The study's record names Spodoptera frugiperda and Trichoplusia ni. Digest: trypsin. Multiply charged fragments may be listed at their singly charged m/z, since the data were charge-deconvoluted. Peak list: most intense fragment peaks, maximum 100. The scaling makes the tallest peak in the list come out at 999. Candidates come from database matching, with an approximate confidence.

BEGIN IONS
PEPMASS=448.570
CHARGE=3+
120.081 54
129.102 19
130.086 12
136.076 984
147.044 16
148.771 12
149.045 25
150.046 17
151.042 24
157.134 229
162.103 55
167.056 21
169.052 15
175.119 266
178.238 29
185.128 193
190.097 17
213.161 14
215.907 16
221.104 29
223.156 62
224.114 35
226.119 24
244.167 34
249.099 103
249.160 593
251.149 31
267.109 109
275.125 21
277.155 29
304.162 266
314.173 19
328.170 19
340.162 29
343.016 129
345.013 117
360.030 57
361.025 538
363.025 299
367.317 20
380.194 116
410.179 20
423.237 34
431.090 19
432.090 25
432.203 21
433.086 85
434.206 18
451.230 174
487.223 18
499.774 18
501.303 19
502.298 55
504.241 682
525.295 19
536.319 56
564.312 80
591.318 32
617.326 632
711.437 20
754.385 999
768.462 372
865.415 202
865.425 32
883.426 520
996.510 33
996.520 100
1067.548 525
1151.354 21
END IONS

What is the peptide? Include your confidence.
YIALEHIAEER
Confidence: 0.99

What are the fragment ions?
754.385: y6; 136.076: imm. Y; 504.241: y4; 617.326: y5; 249.160: a2; 1067.548: y9; 883.426: y7; 175.119: y1; 304.162: y2; 157.134: internal IA-CO; 865.415: y7-H2O; 185.128: internal IA; 451.230: internal ALEH; 380.194: internal LEH; 267.109: internal EH; 249.099: internal EH-H2O; 223.156: internal HI-CO; 996.510: y8; 251.149: internal HI; 277.155: b2; 314.173: internal ALE

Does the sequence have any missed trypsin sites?
The peptide contains none.

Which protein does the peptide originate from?
Transcription elongation regulator 1 isoform X1 (LOC113507925, A0A7E5X0I1, Trichoplusia ni), residues 1145 to 1155.

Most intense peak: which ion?
Identity of m/z 754.385: y6 - the last 6 residues (HIAEER), charge 1+.

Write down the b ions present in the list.
b2.